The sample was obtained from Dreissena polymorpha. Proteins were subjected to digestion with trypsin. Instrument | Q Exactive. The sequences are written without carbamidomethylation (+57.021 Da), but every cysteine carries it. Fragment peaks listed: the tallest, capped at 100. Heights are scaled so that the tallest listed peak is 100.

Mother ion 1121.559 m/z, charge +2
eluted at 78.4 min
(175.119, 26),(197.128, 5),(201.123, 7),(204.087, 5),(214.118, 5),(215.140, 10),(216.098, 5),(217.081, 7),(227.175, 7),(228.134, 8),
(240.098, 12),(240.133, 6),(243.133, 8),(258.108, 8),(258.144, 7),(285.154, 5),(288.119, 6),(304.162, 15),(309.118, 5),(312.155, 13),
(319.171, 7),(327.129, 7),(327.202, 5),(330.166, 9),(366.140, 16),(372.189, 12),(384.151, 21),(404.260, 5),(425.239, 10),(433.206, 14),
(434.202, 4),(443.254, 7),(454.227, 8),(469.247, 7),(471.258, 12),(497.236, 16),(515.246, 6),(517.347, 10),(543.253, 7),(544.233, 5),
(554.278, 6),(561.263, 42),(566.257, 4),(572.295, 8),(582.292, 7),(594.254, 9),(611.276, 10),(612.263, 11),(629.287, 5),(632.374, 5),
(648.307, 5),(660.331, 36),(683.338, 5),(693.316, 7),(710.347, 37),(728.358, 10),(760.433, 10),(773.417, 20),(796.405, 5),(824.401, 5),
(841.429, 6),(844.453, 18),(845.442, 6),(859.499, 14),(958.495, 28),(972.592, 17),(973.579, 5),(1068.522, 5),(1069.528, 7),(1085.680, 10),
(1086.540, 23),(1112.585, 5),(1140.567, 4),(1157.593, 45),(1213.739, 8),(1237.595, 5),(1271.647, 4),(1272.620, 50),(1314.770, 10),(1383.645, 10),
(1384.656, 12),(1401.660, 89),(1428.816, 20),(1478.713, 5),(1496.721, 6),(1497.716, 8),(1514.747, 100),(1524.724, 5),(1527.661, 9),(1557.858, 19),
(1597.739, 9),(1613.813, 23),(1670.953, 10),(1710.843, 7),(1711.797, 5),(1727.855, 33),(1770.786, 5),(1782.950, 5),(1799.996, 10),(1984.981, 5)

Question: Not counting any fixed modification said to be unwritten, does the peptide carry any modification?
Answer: No reportable modification.

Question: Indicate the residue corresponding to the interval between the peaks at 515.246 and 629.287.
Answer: The residue mass of asparagine (N) is 114.043, which matches the gap of 114.041.

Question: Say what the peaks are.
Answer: 175.119 y1 +R, 304.162 y2 +E, 433.206 y3 +E, 561.263 y4 +Q, 660.331 y5 +V, 773.417 y6 +L, 844.453 y7 +A, 958.495 y8 +N, 1157.593 y10 +AQ, 1272.620 y11 +D, 1401.660 y12 +E, 1514.747 y13 +I, 1613.813 y14 +V, 1727.855 y15 +N, 1984.981 y18 +SGL, 258.108 b2 +EQ, 515.246 b5 +SGL, 629.287 b6 +N, 728.358 b7 +V, 543.253 y4-H2O, 544.233 y4-NH3, 1069.528 y9-NH3, 1140.567 y10-NH3, 1383.645 y12-H2O, 1496.721 y13-H2O, 1497.716 y13-NH3, 1710.843 y15-NH3, 240.098 b2-H2O, 327.129 b3-H2O, 384.151 b4-H2O, 497.236 b5-H2O, 611.276 b6-H2O, 612.263 b6-NH3, 710.347 b7-H2O, 214.118 int NV, 215.140 int IE-CO, 216.098 int QS, 228.134 int LN, 240.133 int SGL-H2O, 243.133 int IE, 258.144 int SGL, 285.154 int GLN, 327.202 int LNV, 372.189 int SGLN, 1384.656 y12-H2O M+1

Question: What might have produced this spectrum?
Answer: {"EQSGLNVIEDAQNALVQEER": 0.90}

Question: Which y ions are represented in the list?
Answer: y1, y2, y3, y4, y5, y6, y7, y8, y10, y11, y12, y13, y14, y15 and y18.

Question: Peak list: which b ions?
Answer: b2, b5, b6 and b7.